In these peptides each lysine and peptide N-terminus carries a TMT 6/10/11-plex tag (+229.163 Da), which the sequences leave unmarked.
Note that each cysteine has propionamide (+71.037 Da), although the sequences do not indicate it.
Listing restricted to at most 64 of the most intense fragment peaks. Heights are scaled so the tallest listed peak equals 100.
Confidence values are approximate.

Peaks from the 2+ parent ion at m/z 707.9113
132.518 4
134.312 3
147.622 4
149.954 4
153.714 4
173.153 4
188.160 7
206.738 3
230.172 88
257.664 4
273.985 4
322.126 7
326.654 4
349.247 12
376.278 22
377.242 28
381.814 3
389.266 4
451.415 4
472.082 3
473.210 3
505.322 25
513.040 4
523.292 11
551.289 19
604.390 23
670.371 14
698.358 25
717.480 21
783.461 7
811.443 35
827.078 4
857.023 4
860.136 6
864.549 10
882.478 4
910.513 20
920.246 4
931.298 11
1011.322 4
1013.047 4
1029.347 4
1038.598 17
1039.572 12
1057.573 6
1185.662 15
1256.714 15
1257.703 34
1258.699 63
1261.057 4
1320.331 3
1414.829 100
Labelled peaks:
* 376.278 = y1 +K
* 505.322 = y2 +E
* 604.390 = y3 +V
* 717.480 = y4 +L
* 864.549 = y5 +F
* 1038.598 = y6 +C
* 377.242 = b1 +F
* 551.289 = b2 +C
* 698.358 = b3 +F
* 811.443 = b4 +L
* 910.513 = b5 +V
* 349.247 = a1
* 523.292 = a2
* 1414.829 = precursor
* 230.172 = cleaved tag
Candidate: FCFLVEK (confidence 0.99)
Mods: only the fixed ones
Molecular formula: C62[13C]8H109N11[15N]2O15S
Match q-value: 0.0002
Precursor neutral mass: 1413.808 Da

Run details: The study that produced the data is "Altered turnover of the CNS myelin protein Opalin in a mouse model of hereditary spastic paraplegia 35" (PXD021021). The sample analysed here came from Mus musculus. Recorded for this sample: material: brain myelin; mixed conditions: wild type and FA2H knockout at 6, 13 and 17 months. Proteolysis was carried out with trypsin. Run on LTQ Orbitrap Velos. Charge deconvolution was applied to those fragments whose charge was readable.